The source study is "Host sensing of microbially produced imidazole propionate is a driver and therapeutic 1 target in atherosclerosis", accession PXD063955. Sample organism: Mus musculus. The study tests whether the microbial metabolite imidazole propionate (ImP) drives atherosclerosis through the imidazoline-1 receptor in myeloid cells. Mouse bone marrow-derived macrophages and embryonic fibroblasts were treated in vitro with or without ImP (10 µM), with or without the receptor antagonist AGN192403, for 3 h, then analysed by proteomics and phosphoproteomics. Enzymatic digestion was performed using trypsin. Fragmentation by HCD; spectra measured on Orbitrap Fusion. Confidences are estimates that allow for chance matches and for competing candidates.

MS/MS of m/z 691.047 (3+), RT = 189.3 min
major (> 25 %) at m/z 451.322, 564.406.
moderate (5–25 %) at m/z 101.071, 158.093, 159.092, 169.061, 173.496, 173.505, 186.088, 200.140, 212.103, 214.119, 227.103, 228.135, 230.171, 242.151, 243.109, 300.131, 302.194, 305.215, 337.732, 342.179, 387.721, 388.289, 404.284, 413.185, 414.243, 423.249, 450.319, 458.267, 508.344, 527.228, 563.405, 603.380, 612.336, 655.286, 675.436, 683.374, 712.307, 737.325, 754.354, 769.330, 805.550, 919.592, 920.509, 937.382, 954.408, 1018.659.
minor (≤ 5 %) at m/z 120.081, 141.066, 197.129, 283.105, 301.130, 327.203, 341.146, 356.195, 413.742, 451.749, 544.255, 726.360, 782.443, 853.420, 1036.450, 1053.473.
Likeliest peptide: NANPEWNQVVNLQIK[+304.2071], confident, 99%
Elemental formula: C86[13C]7H148N24[15N]2O27
Share of listed intensity explained: 69%
Backbone bonds with an ion: 9 of 14
Protein: Myoferlin (Myof, Q69ZN7)
Protein positions: 416-430
Species: Mus musculus
Annotation:
101.071 immonium Q
158.093 a2
159.092 immonium W
169.061 b2-NH3
186.088 b2
200.140 int. QV-CO
212.103 int. NP
214.119 int. VN
227.103 int. PE
228.135 int. QV
242.151 int. LQ
243.109 int. NQ
283.105 b3-NH3
300.131 b3
301.130 int. WN
305.215 tag ion
327.203 int. QVV
341.146 int. NPE
342.179 int. NQV
356.195 int. NLQ
413.185 int. PEW
451.322 y1
527.228 int. NPEW
564.406 y2
655.286 int. PEWNQ
675.436 y3-NH3
712.307 b6
754.354 int. PEWNQV
805.550 y4
919.592 y5
937.382 b8-NH3
954.408 b8
1018.659 y6
1036.450 b9-NH3
1053.473 b9